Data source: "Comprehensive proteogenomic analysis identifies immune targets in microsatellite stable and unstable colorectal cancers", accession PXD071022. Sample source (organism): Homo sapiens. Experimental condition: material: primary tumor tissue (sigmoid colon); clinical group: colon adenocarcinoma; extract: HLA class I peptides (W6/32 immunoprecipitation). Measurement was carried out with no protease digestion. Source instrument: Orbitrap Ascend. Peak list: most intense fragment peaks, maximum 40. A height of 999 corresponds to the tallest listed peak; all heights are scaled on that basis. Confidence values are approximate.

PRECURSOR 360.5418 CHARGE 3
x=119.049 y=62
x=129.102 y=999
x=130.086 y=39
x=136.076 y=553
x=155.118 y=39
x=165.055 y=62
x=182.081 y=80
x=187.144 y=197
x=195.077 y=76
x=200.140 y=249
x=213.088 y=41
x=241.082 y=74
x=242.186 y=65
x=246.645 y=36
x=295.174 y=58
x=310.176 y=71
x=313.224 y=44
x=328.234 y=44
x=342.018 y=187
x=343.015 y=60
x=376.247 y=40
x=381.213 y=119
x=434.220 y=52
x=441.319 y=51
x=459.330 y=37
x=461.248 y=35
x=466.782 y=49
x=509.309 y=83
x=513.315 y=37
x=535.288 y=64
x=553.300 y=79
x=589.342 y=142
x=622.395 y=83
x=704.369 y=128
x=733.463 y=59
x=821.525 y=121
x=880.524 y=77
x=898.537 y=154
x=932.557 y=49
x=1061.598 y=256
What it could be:
1) EEAKLKAKY | 99%
Modifications: none
Molecular formula: C49H82N12O15
Error: +1.2 ppm
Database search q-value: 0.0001
Protein: Alpha-endosulfine (ENSA, O43768)
Protein positions: 33-41
Organism: Homo sapiens
Observed mass: 1078.604 Da
Order not shown by the fragments: A3-K4
Peaks accounted for: 136.076 = imm. Y, 182.081 = y1, 241.082 = b2-H2O, 246.645 = y4-NH3^2, 310.176 = y2, 313.224 = internal AKL, 328.234 = internal KAK, 381.213 = y3, 441.319 = internal AKLK, 466.782 = y8-H2O^2, 509.309 = y4, 553.300 = b5-H2O, 622.395 = y5, 733.463 = y6-NH3, 821.525 = y7, 880.524 = b8-H2O, 898.537 = b8, 932.557 = y8-H2O